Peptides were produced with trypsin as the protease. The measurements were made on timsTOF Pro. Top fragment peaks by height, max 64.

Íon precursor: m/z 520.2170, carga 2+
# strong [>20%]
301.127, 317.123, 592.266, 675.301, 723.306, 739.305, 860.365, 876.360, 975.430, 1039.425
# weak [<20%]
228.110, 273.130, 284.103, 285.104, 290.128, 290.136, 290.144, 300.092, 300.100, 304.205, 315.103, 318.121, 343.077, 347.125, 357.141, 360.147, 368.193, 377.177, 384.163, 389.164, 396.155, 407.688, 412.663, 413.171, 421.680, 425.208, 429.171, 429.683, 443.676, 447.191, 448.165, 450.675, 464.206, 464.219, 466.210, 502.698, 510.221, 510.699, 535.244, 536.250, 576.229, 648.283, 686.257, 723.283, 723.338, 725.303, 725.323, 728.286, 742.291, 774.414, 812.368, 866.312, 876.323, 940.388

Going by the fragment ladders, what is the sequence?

The precursor at m/z 520.2170 with charge 2+ has a neutral mass of 1038.419 Da.

With water plus a proton (19.018) as the starting point, the y ladder from the C-terminus reads:
y2 290.144: +271.126 = a gap (could be D + R, in either order)
y3 377.177: +87.033 = S
y4 464.206: +87.029 = S
y5 535.244: +71.038 = A
y6 592.266: +57.022 = G
y7 739.305: +147.039 = M(+15.99)
y8 876.360: +137.055 = H
Subtracting the last y ion from MH+: 163.07 = Y

b series from the N-terminal end, starting value H+ (1.007):
b2 301.127: +300.120 = a gap (could be H + Y, or N + W, in either order)
b3 448.165: +147.038 = M(+15.99)
b ion 576.229: +128.064 = a gap (could be Q, or A + G, in either order)

Result: YHM[+15.9949]GASS(271.126 Da), incomplete where a mass is shown.

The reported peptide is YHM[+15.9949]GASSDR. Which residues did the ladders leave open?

DR accounts for the 271.126 gap (calc. 271.128).
Calculated mass 1038.419 Da; observed 1038.419 Da.

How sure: 99%
Peak annotations: a2 (273.130) | y2 (290.144) | b2 (301.127) | y3-NH3 (360.147) | y3 (377.177) | b3-CH4SO (384.163) | y8-H2O(2+) (429.683) | y4-NH3 (447.191) | b3 (448.165) | y4 (464.206) | y5 (535.244) | b5 (576.229) | y6 (592.266) | y7-CH4SO (675.301) | y7 (739.305) | y8 (876.360) | precursor (1039.425)